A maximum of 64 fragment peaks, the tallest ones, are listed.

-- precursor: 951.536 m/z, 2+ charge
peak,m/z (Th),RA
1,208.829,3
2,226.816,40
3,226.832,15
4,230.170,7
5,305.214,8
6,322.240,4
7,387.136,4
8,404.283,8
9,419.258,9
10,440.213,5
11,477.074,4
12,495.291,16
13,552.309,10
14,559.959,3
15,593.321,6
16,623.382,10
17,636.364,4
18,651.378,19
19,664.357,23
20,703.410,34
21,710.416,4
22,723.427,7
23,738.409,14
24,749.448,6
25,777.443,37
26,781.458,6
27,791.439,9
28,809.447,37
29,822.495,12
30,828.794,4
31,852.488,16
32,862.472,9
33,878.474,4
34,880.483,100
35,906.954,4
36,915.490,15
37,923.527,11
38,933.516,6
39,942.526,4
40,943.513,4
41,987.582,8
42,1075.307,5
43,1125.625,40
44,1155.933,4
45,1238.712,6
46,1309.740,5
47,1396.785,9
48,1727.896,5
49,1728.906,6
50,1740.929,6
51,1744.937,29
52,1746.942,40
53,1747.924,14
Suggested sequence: (+304.21)-NSSALPLPDLNITSR (confidence 99%)
Calculated mass: 1901.0543 Da
Bond coverage: 7 of 14
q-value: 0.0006
Protein match: Uncharacterized protein (Bd2429, Q6MKG4)
Position in protein: 339-353
Taxon: Bdellovibrio bacteriovorus
Ion assignments: 305.214: intact tag, 419.258: b1, 440.213: internal PDLN, 593.321: b3, 636.364: a4, 664.357: b4, 703.410: y6, 749.448: a5, 777.443: b5, 915.490: y8, 942.526: p-H2O++, 987.582: b7, 1125.625: y10, 1238.712: y11, 1309.740: y12, 1396.785: y13

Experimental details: The sample analysed here came from Bdellovibrio bacteriovorus HD100. Experimental condition: strain: HD100 and K-12 MG1655; material: cell pellet; genotype: wild type; medium: Ca/HEPES buffer. Proteolytic enzyme: trypsin. Spectra from Orbitrap Fusion Lumos.